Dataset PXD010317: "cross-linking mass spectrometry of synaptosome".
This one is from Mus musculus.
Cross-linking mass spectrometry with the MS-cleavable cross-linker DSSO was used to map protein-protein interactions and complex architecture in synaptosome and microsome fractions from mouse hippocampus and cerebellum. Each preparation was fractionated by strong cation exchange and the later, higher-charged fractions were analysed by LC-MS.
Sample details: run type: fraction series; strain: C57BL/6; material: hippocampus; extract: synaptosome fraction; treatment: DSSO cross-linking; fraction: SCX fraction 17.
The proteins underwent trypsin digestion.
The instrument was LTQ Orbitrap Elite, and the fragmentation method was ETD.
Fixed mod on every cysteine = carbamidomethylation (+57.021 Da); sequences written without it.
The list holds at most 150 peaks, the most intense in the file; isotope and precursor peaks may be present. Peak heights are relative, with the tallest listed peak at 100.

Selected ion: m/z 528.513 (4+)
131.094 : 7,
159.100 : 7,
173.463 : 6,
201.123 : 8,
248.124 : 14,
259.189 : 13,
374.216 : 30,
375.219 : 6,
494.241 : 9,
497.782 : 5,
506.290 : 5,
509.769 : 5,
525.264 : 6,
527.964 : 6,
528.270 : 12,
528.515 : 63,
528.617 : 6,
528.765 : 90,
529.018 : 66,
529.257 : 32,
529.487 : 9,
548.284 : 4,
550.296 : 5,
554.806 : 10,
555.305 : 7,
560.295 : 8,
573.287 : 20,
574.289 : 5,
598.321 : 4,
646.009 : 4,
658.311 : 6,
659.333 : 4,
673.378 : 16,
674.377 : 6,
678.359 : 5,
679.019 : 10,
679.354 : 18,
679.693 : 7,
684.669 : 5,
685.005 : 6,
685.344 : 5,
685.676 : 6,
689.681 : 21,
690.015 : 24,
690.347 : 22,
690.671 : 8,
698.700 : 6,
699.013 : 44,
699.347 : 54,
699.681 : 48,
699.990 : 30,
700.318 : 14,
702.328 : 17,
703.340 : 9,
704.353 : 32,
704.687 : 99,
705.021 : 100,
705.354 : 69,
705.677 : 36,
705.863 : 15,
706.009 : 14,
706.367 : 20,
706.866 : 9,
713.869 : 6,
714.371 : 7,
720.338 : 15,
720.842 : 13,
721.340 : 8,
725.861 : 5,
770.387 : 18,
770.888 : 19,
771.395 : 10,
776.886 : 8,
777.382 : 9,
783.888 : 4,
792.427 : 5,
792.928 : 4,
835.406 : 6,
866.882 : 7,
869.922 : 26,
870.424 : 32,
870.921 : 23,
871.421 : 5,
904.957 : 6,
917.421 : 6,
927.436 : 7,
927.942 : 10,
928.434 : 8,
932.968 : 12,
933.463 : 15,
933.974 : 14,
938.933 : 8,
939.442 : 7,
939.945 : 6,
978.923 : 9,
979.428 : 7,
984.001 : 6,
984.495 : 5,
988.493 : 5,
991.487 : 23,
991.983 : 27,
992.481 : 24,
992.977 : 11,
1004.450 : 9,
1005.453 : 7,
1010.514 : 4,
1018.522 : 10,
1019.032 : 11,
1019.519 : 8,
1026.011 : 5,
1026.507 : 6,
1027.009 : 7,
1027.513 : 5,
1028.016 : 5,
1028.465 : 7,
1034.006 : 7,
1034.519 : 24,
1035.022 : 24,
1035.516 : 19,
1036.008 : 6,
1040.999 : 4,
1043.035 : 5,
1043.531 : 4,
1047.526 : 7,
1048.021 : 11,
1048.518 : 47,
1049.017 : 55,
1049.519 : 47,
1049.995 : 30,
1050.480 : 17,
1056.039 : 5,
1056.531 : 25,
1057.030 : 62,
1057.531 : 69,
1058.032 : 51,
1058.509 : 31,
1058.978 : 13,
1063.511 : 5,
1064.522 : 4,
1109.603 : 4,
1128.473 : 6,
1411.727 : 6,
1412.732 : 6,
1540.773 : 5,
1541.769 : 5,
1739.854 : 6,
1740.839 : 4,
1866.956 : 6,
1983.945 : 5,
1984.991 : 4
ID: ETVPEENTSNIAHLWDKK
ID confidence: 0.99
Mods: none | Formula: C92H143N25O32 | Calculated mass: 2110.0331 Da | Matched intensity: 32% | Backbone bonds with an ion: 10 of 17 | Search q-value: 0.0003 | Source protein: Intermembrane lipid transfer protein VPS13A (Vps13a, Q5H8C4) | Residues whose order the peaks leave open: E1-T2, V3-E5, E6-T8, I11-H13
Peak annotations: precursor^4 13C (528.765), precursor^4 13C2 (529.018), precursor^4 (528.515), precursor^3 (704.353), c15^2 13C (870.424), z3 (374.216), c17^2 13C (991.983), c15^2 (869.922), c17^2 13C2 (992.481), c17^2 (991.487), c15^2 13C2 (870.921), c5 (573.287), z13^2 13C (770.888), z13^2 (770.387), z5 (673.378), c13^2 (720.338), z16^2 13C (933.463), c2 (248.124), c13^2 13C (720.842), z2 (259.189), z16^2 (932.968), c17^2 13C3 (992.977), z13^2 13C2 (771.395), c16^2 13C (927.942), z9^2 (554.806), c9 (1004.450), c14^2 13C (777.382), c13^2 13C2 (721.340), z4 (560.295), c14^2 (776.886), z1 (131.094), c9 13C (1005.453), c16^2 (927.436), z9^2 13C (555.305), z12+1 13C (1412.732), z3 13C (375.219), z12+1 (1411.727), z5 13C (674.377), c8 (917.421), c5 13C (574.289), c15^2 13C3 (871.421), z13+1 13C (1541.769), z13+1 (1540.773), z8^2 (497.782), z10^2 (598.321), z9+1 (1109.603)